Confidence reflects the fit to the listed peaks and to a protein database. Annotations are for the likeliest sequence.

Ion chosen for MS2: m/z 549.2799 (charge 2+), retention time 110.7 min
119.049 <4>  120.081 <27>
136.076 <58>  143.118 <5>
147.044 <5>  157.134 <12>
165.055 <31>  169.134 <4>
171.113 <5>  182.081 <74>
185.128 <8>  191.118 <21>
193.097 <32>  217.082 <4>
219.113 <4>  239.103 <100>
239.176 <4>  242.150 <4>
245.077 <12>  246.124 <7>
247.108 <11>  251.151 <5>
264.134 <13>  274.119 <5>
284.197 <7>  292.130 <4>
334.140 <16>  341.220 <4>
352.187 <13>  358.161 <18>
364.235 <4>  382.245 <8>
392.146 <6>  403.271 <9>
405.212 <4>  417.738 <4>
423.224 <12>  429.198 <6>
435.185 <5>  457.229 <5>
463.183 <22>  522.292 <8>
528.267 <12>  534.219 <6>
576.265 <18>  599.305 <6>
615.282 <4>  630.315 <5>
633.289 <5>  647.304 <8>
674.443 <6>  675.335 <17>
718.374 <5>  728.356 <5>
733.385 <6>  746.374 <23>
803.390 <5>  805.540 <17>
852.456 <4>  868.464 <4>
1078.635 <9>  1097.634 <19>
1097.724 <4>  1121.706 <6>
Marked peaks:
- 182.081: y1 +Y
- 239.103: y2 +G
- 352.187: y3 +L
- 423.224: y4 +A
- 522.292: y5 +V
- 219.113: b2 +AF
- 334.140: b3 +D
- 463.183: b4 +E
- 576.265: b5 +I
- 675.335: b6 +V
- 746.374: b7 +A
- 405.212: y4-18
- 728.356: b7-18
- 191.118: a2
- 435.185: a4
- 718.374: a7
- 143.118: VA-28 internal
- 157.134: AL-28 internal
- 171.113: VA internal
- 185.128: AL internal
- 217.082: DE-28 internal
- 242.150: ALG internal
- 245.077: DE internal
- 284.197: IVA internal
- 341.220: VALG internal
- 358.161: DEI internal
- 392.146: FDE internal
- 457.229: DEIV internal
- 120.081: immonium F
- 136.076: immonium Y
Match: AFDEIVALGY (prob. 0.99)
PTMs: none
Molecular formula: C52H76N10O16
Monoisotopic mass: 1096.5441 Da
Mass error: +1.1 ppm
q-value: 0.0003
From protein: Coatomer subunit delta (ARCN1, P48444)
Location: 112-121
Species: Homo sapiens

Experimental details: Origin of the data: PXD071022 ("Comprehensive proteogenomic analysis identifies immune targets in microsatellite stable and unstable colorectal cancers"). Material from Homo sapiens was analysed. Sample details: material: primary tumor tissue (colon); clinical group: mucinous adenocarcinoma; extract: HLA class I peptides (W6/32 immunoprecipitation). No protease step here; the peptides were measured undigested. Recorded on Orbitrap Ascend.